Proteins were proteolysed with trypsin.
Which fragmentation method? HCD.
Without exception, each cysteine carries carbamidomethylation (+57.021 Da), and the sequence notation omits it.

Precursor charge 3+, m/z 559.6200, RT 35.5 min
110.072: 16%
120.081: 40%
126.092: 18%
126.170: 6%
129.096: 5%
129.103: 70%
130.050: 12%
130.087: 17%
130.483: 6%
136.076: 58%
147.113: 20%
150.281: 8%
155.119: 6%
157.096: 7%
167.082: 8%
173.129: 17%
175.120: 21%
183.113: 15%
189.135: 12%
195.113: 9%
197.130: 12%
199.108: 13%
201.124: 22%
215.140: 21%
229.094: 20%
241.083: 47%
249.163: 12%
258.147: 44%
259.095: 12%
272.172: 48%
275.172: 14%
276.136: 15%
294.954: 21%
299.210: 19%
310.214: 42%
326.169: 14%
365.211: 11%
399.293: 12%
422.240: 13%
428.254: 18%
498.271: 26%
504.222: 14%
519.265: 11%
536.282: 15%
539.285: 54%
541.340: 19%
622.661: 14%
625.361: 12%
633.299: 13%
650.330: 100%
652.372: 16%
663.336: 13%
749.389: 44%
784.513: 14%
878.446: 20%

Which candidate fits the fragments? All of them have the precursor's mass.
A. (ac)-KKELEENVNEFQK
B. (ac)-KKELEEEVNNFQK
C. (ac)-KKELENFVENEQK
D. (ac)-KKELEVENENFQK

Option B, (ac)-KKELEEEVNNFQK. Tally of matched b and y ions: 7 for A, 10 for B, 5 for C and 7 for D.

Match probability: 90%
Assignments: 120.081 = imm. F; 129.103 = y(1)-H2O; 130.087 = y(1)-NH3; 147.113 = y(1); 258.147 = y(2)-NH3; 275.172 = y(2); 299.210 = b(2); 422.240 = y(3); 428.254 = b(3); 504.222 = internal NNFQ; 519.265 = y(4)-NH3; 536.282 = y(4); 541.340 = b(4); 633.299 = y(5)-NH3; 650.330 = y(5); 652.372 = b(5)-H2O; 749.389 = y(6); 878.446 = y(7)